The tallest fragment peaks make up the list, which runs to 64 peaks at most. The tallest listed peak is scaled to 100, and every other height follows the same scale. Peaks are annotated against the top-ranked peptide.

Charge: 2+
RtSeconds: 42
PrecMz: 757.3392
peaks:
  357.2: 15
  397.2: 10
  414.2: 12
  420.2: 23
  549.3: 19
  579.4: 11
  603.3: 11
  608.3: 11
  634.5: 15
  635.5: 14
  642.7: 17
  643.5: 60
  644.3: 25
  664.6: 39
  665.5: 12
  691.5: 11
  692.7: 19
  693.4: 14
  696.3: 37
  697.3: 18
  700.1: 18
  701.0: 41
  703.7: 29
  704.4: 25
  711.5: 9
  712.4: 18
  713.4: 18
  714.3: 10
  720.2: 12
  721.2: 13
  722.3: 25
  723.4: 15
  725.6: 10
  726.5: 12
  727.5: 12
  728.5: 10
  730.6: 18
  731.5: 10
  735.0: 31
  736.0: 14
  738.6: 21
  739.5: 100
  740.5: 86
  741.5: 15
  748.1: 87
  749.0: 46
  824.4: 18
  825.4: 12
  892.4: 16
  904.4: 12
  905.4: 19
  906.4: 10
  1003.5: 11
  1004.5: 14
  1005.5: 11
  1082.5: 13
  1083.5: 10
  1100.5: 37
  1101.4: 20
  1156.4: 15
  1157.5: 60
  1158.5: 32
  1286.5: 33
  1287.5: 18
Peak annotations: y4 420.2 | y5 549.3 | y6 696.3 | y7 824.4 | y9 1100.5 | y10 1157.5 | y10(2+) 579.4 | y11 1286.5 | y12(2+) 701.0 | b3 357.2 | b4 414.2 | y9-H2O 1082.5 | b4-NH3 397.2 | precursor-H2O(2+) 748.1 | y6 13C 697.3 | y7 13C 825.4 | y9-H2O 13C 1083.5 | y9 13C 1101.4 | y10 13C 1158.5 | y11 13C 1287.5
Candidate: INEGP(ox)YQFESEGK
Certainty: leaning, 65%

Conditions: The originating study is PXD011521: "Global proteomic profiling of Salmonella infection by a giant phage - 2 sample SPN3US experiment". Digest: trypsin. Measurements were performed with LTQ Orbitrap Velos as the instrument. Expect fragment mass errors of up to 0.5 m/z.